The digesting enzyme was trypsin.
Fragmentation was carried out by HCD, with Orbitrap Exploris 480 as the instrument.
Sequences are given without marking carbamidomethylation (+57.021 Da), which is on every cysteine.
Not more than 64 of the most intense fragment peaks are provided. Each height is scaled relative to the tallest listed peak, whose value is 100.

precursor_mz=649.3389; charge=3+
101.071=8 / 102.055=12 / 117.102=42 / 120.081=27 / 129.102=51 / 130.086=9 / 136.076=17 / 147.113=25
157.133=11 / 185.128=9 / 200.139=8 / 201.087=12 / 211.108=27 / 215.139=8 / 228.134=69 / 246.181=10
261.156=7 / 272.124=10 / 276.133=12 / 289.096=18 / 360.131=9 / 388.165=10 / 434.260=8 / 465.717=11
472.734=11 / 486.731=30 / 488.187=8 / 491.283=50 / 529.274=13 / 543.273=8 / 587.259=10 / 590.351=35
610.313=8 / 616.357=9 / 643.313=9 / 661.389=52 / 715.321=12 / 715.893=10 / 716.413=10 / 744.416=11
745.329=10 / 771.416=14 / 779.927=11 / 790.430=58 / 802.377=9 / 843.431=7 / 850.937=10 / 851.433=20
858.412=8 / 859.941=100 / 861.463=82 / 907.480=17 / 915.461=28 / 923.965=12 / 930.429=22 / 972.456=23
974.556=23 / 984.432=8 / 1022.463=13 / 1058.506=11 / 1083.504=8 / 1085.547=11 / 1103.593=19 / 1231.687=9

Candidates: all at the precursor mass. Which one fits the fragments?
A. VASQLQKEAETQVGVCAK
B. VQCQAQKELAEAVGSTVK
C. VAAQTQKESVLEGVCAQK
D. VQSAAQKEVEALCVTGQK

VQCQAQKELAEAVGSTVK, listed as B. Matched b and y ion counts: 2 for A, 24 for B, 3 for C and 4 for D.

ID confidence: 0.99
Interpreted peaks: {"immonium Q": 101.071, "immonium E": 102.055, "y1-H2O": 129.102, "y1-NH3": 130.086, "y1": 147.113, "LA-CO internal": 157.133, "LA internal": 185.128, "a2": 200.139, "AE internal": 201.087, "b2-NH3": 211.108, "b2": 228.134, "y2": 246.181, "AEA internal": 272.124, "QC internal": 289.096, "CQA internal": 360.131, "b3": 388.165, "y4": 434.260, "b8++": 486.731, "y5": 491.283, "b9++": 543.273, "b5": 587.259, "y6": 590.351, "b11++": 643.313, "y7": 661.389, "b6": 715.321, "y14++": 715.893, "y15-NH3++": 771.416, "y15++": 779.927, "y8": 790.430, "y16-H2O++": 850.937, "y16-NH3++": 851.433, "y16++": 859.941, "y9": 861.463, "y17-NH3++": 915.461, "y17++": 923.965, "b8": 972.456, "y10": 974.556, "b9": 1085.547, "y11": 1103.593, "y12": 1231.687}